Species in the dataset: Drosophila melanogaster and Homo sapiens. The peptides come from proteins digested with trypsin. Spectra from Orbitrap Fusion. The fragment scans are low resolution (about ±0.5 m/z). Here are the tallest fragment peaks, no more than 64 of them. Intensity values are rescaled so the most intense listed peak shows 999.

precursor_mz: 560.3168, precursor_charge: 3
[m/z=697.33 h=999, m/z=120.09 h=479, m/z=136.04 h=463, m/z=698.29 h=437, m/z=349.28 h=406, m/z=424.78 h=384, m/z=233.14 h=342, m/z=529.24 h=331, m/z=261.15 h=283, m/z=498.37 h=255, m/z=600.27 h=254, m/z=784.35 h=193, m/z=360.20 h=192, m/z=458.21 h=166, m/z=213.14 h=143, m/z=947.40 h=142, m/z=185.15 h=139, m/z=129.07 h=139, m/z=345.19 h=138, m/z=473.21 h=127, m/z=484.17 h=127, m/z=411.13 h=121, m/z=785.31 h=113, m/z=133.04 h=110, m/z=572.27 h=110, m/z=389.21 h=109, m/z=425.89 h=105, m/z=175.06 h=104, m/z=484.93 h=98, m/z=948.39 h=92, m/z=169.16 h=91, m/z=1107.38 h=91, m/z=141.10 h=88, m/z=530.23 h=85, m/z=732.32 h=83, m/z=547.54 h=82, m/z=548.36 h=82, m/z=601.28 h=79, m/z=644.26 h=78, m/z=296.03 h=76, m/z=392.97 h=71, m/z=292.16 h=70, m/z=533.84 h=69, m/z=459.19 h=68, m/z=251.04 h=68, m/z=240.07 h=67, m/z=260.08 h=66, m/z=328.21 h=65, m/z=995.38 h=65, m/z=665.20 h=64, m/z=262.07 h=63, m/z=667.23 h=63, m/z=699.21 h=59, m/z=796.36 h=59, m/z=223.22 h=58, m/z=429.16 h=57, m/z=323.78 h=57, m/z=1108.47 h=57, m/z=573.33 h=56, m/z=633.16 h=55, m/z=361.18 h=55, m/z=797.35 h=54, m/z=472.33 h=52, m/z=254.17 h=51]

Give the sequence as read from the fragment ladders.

The neutral mass of the precursor (m/z 560.3168, 3+) is 1677.929 Da.

Start at 19.018 (water plus a proton) and follow the y series from the C-terminus:
y1 175.06: +156.04 = R
y3 345.19: +170.13 = possibly A + V, or G + L/I
y4 458.21: +113.02 = L/I
y5 529.24: +71.03 = A
y6 600.27: +71.03 = A
y7 697.33: +97.06 = P
y8 784.35: +87.02 = S
y9 947.40: +163.05 = Y
y10 1107.38: +159.98 = C(+57.02)
Taking the last y ion from MH+ leaves 571.56 = a stretch of undetermined residues

b series, reading in from the N-terminus, initial value a proton (1.007):
b2 261.15: +260.14 = possibly E + M, or F + L/I, or L/I + M(+15.99), or P + Y
b3 360.20: +99.05 = V
b4 473.21: +113.01 = L/I
b5 572.27: +99.06 = V
b6 732.32: +160.05 = C(+57.02)

Result: <260.14>VLVC(cam)YSPAAL<170.13>R, incomplete where a mass is shown. Leu and Ile weigh the same, so both are written L.

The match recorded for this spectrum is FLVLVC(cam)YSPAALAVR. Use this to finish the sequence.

260.14 Da is FL, whose residues add up to 260.152.
170.13 Da is AV, whose residues add up to 170.106.
Its calculated mass is 1677.928 Da, and the precursor gives 1677.929.

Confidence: 0.99
Peak identities:
- imm. F, 120.09
- imm. Y, 136.04
- y1, 175.06
- a2, 233.14
- b2, 261.15
- y3, 345.19
- y7++, 349.28
- b3, 360.20
- b3 isotope, 361.18
- y4, 458.21
- y4 isotope, 459.19
- b4, 473.21
- y5, 529.24
- y5 isotope, 530.23
- b5, 572.27
- y6, 600.27
- y6 isotope, 601.28
- y7, 697.33
- y7 isotope, 698.29
- b6, 732.32
- y8, 784.35
- y8 isotope, 785.31
- y9, 947.40
- y9 isotope, 948.39
- y10, 1107.38
- y10 isotope, 1108.47